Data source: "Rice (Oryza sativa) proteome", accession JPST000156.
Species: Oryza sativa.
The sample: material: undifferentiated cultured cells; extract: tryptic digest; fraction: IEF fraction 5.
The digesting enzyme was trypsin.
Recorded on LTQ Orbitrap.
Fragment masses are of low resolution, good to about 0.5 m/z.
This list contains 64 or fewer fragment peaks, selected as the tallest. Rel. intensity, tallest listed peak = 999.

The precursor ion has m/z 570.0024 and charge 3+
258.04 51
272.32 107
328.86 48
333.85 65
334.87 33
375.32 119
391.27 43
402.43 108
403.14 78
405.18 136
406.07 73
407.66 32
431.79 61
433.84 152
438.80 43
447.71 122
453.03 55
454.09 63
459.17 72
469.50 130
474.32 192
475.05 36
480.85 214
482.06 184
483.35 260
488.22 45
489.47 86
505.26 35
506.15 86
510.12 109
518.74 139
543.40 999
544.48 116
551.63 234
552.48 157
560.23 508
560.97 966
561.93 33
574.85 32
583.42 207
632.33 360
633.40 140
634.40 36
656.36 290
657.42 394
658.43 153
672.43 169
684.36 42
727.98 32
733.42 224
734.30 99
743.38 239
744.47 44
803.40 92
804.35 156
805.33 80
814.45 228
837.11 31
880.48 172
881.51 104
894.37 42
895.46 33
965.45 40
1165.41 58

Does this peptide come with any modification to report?
No, there is none to report.

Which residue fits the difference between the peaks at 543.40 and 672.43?
The observed gap, 129.03, agrees with the residue mass of glutamate (E), 129.04.

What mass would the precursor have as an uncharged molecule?
Evaluating 3 × (m/z − 1.00728) gives 1706.985 Da.

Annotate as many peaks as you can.
y5: 543.40
y5(2+): 272.32
y6: 672.43
y7: 743.38
y8: 814.45
b5: 469.50
b8(2+): 391.27
b9(2+): 447.71
b10(2+): 483.35
b11(2+): 518.74
b12(2+): 583.42
b13(2+): 632.33
y11-H2O(2+): 560.97
b9-H2O(2+): 438.80
b10-H2O(2+): 474.32
y5+i: 544.48
y7+i: 744.47

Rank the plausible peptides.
{"KLVGATNPLAAEPGTIR": "99%"}

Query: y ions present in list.
y5, y6, y7 and y8.

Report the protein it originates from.
Nucleoside diphosphate kinase (Os10g0563700, A3C7D3), residues 88 to 104.

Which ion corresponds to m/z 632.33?
Ion b13(2+) is the peak at m/z 632.33: the first 13 residues (KLVGATNPLAAEP), charge 2+.